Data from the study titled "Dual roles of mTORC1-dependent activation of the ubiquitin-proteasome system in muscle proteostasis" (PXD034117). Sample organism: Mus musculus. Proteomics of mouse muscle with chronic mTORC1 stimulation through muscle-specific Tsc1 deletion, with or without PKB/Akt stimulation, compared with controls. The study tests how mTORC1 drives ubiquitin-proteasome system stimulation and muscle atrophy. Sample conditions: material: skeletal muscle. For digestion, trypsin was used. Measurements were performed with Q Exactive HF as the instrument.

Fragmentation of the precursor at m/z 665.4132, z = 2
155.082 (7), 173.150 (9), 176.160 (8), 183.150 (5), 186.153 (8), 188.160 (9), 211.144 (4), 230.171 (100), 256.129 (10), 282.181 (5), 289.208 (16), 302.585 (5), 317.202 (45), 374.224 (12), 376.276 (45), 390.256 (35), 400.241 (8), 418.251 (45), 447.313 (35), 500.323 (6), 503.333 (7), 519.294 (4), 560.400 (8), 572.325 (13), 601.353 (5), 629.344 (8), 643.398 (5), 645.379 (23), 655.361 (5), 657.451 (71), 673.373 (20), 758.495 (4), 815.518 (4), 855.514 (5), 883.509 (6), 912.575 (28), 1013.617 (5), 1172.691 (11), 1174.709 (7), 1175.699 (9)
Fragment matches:
376.276: y(1)+
447.313: y(2)+
560.400: y(3)+
657.451: y(4)+
758.495: y(5)+
815.518: y(6)+
912.575: y(7)+
1013.617: y(8)+
317.202: b(1)+
418.251: b(2)+
572.325: b(4)+
673.373: b(5)+
883.509: b(7)+
400.241: b(2)-H2O+
655.361: b(5)-H2O+
289.208: a(1)+
390.256: a(2)+
645.379: a(5)+
855.514: a(7)+
155.082: PG internal
183.150: PL-CO internal
211.144: PL internal
256.129: TPG internal
282.181: PLA internal
230.171: intact tag
What it could be:
1. [+229.1629]-STPGTPLAK[+229.1629]: 99%
Theoretical neutral mass: 1328.8069 Da | Precursor error: +3.7 ppm | Share of listed intensity explained: 83% | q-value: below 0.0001 | Species: Mus musculus | Observed mass: 1328.812 Da | Residues whose order the peaks leave open: none